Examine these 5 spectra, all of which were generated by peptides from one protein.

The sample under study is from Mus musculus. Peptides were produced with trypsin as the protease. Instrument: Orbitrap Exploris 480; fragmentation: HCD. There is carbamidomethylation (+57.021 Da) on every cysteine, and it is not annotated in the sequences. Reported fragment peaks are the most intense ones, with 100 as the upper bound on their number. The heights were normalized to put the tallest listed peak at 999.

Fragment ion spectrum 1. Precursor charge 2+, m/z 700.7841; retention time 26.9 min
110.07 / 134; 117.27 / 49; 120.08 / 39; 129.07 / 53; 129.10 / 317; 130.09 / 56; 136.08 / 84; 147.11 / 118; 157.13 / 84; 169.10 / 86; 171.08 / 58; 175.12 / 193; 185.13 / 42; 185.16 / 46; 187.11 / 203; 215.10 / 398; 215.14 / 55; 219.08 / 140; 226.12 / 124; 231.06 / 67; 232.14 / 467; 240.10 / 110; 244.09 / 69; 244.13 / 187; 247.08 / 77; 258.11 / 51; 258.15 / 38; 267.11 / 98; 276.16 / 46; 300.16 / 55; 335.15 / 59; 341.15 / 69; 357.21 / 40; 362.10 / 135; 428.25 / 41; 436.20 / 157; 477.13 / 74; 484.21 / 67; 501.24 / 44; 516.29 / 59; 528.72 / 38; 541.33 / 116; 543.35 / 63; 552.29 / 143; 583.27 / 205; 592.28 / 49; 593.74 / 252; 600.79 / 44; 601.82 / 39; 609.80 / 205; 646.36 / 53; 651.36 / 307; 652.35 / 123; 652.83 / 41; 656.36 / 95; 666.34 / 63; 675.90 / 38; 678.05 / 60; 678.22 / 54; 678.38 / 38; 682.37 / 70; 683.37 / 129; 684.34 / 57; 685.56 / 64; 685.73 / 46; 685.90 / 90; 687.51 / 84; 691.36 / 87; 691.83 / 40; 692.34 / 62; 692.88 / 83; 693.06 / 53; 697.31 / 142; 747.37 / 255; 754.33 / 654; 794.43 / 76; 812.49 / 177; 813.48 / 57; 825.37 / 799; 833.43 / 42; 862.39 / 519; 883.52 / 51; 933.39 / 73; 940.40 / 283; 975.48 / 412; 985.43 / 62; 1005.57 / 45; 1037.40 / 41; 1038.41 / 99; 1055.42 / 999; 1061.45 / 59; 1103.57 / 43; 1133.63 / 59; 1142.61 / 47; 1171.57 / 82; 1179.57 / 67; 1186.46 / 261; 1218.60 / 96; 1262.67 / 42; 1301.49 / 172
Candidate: VDMN[+0.9840]DAGNFTCR - 0.99
Ions assigned: 175.12 = y1, 335.15 = y2, 436.20 = y3, 583.27 = y4, 697.31 = y5, 754.33 = y6, 825.37 = y7, 940.40 = y8, 1055.42 = y9, 1186.46 = y10, 593.74 = y10++, 1301.49 = y11, 215.10 = b2, 187.11 = a2, 244.09 = internal DAG, 362.10 = internal DMN[+0.9840], 477.13 = internal DMN[+0.9840]D, 120.08 = immonium F

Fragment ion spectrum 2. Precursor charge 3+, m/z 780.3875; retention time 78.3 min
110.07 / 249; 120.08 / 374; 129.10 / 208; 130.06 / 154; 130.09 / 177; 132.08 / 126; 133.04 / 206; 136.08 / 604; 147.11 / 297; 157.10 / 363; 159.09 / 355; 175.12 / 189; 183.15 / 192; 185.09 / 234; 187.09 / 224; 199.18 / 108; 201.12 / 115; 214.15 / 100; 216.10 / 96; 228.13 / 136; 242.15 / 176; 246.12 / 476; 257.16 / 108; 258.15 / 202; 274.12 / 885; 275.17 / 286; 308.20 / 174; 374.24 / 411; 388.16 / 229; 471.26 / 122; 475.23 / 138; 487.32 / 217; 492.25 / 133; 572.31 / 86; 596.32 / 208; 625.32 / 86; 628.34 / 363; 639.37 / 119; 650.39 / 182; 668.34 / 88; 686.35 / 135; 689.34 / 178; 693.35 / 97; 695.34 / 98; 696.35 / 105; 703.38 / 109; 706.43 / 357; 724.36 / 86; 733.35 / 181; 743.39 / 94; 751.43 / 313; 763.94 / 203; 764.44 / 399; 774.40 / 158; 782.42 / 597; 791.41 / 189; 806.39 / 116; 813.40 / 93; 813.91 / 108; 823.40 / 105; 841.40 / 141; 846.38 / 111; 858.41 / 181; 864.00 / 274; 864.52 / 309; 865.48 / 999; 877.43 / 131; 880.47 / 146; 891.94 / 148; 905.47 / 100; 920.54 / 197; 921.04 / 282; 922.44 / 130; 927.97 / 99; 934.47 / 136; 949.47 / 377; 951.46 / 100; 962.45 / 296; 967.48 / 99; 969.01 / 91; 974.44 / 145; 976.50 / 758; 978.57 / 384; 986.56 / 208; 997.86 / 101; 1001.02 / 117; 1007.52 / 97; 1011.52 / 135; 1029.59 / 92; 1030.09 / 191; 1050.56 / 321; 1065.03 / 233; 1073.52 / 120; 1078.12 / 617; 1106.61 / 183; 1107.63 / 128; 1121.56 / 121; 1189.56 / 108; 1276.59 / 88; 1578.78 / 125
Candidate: SWNPPLYTGGCQITNYIVQK - 0.99
Ions assigned: 147.11 = y1, 275.17 = y2, 374.24 = y3, 487.32 = y4, 650.39 = y5, 764.44 = y6, 865.48 = y7, 978.57 = y8, 1106.61 = y9, 927.97 = y16++, 976.50 = y17++, 274.12 = b2, 388.16 = b3, 695.34 = b6, 858.41 = b7, 1073.52 = b10, 129.10 = y1-H2O, 130.09 = y1-NH3, 257.16 = y2-H2O, 258.15 = y2-NH3, 625.32 = y10-NH3++, 813.91 = y14-H2O++, 967.48 = y17-H2O++, 841.40 = b7-NH3, 246.12 = a2, 216.10 = internal TGG, 308.20 = internal PPL, 471.26 = internal PPLY, 492.25 = internal ITNY, 572.31 = internal PPLYT, 133.04 = immonium C(cam), 136.08 = immonium Y, 159.09 = immonium W

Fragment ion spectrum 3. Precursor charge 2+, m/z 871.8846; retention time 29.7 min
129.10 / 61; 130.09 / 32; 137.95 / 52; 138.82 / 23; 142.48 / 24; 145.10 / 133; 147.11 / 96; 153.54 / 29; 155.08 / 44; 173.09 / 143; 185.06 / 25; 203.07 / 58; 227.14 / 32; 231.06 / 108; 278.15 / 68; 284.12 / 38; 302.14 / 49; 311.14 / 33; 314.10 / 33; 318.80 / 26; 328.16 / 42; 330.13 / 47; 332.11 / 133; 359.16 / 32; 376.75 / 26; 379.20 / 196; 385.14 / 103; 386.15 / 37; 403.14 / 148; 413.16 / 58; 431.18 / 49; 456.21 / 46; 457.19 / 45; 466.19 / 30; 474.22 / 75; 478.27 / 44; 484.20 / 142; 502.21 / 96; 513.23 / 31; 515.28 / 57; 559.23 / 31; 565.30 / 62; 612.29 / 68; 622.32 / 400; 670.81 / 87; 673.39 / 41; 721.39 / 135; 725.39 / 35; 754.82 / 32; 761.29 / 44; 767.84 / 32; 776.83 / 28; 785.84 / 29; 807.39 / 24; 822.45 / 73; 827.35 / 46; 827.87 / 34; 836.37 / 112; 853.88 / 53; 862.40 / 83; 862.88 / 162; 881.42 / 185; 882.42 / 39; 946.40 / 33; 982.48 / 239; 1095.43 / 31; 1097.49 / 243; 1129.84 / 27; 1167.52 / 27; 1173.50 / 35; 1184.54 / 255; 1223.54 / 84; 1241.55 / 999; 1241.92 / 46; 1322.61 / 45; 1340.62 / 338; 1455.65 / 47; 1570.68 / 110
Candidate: ATN[+0.9840]DVGSDTCVGSVTMK - 0.99
Ions assigned: 147.11 = y1, 278.15 = y2, 379.20 = y3, 478.27 = y4, 565.30 = y5, 622.32 = y6, 721.39 = y7, 881.42 = y8, 982.48 = y9, 1097.49 = y10, 1184.54 = y11, 1241.55 = y12, 1340.62 = y13, 670.81 = y13++, 1455.65 = y14, 1570.68 = y15, 785.84 = y15++, 836.37 = y16++, 173.09 = b2, 403.14 = b4, 502.21 = b5, 559.23 = b6, 761.29 = b8, 129.10 = y1-H2O, 130.09 = y1-NH3, 1167.52 = y11-NH3, 1223.54 = y12-H2O, 1322.61 = y13-H2O, 776.83 = y15-H2O++, 827.35 = y16-H2O++, 155.08 = b2-H2O, 385.14 = b4-H2O, 484.20 = b5-H2O, 145.10 = a2, 474.22 = a5, 862.88 = p-H2O++, 185.06 = internal SD-H2O, 203.07 = internal SD, 231.06 = internal N[+0.9840]D, 314.10 = internal TN[+0.9840]D-H2O, 330.13 = internal N[+0.9840]DV, 332.11 = internal TN[+0.9840]D, 431.18 = internal TN[+0.9840]DV

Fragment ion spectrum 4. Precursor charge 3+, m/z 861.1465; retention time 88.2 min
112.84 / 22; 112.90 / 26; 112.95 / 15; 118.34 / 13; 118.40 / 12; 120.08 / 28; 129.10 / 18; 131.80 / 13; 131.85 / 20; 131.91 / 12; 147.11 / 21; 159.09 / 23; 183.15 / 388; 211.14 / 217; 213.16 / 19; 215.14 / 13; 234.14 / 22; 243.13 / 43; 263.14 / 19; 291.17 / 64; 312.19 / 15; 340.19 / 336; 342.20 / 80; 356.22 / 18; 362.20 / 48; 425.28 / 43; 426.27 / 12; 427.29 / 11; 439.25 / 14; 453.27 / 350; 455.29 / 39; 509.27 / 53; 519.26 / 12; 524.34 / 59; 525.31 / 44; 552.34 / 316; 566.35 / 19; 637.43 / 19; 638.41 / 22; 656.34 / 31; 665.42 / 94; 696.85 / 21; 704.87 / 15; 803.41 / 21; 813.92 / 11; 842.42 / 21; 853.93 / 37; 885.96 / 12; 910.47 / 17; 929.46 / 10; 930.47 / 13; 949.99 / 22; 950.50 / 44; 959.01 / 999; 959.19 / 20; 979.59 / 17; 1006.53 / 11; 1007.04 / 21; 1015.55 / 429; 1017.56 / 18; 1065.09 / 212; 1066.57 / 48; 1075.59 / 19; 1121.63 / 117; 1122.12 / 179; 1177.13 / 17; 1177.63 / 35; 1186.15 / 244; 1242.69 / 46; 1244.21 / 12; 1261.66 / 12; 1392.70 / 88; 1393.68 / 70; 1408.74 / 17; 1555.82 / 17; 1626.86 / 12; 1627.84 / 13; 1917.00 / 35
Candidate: PIELVIPITGRPPPTASWFFAGSK - 0.99
Ions assigned: 147.11 = y1, 234.14 = y2, 291.17 = y3, 362.20 = y4, 509.27 = y5, 656.34 = y6, 842.42 = y7, 929.46 = y8, 1392.70 = y13, 696.85 = y13++, 803.41 = y15++, 853.93 = y16++, 910.47 = y17++, 1917.00 = y18, 959.01 = y18++, 1015.55 = y19++, 1065.09 = y20++, 1121.63 = y21++, 1186.15 = y22++, 1242.69 = y23++, 211.14 = b2, 340.19 = b3, 453.27 = b4, 552.34 = b5, 665.42 = b6, 129.10 = y1-H2O, 949.99 = y18-H2O++, 950.50 = y18-NH3++, 1006.53 = y19-H2O++, 1007.04 = y19-NH3++, 1177.13 = y22-H2O++, 1177.63 = y22-NH3++, 183.15 = a2, 312.19 = a3, 425.28 = a4, 524.34 = a5, 637.43 = a6, 213.16 = internal LV, 215.14 = internal IT, 243.13 = internal IE, 342.20 = internal ELV, 356.22 = internal IEL, 455.29 = internal IELV, 525.31 = internal PITGR, 120.08 = immonium F, 159.09 = immonium W, 1122.12 = y21++ 13C

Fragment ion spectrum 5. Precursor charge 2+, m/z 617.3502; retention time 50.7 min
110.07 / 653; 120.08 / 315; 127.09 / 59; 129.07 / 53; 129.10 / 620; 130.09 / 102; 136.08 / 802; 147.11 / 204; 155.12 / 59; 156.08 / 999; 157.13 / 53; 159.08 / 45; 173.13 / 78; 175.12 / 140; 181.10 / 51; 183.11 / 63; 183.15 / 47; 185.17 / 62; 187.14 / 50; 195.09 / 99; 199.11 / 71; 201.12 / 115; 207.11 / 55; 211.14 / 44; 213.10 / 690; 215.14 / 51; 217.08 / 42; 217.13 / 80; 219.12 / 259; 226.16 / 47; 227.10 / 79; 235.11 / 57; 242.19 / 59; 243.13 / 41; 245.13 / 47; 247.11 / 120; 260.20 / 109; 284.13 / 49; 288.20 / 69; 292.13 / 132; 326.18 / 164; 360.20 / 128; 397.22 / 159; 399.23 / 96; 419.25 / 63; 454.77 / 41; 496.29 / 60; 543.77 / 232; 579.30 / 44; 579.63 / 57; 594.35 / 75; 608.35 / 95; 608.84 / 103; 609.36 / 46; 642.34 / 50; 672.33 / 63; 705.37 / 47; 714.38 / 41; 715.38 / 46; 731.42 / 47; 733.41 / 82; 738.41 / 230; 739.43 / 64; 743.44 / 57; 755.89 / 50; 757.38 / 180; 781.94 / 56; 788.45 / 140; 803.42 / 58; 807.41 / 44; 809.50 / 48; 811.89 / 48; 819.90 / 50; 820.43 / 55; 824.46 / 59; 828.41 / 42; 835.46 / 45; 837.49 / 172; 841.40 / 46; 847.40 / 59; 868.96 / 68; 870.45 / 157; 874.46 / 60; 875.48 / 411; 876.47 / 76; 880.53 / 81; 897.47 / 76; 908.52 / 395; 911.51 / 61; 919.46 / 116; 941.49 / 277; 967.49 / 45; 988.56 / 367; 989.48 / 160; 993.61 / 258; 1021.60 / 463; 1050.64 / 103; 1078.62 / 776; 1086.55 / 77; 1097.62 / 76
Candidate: RIEPLEVALGH - 0.99
Ions assigned: 156.08 = y1, 213.10 = y2, 326.18 = y3, 397.22 = y4, 835.46 = y8, 399.23 = b3, 496.29 = b4, 738.41 = b6, 837.49 = b7, 419.25 = b7++, 908.52 = b8, 454.77 = b8++, 1021.60 = b9, 1078.62 = b10, 195.09 = y2-H2O, 880.53 = a8, 993.61 = a9, 608.35 = p-H2O++, 608.84 = p-NH3++, 110.07 = immonium H

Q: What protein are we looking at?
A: Titin (Ttn, A2ASS6).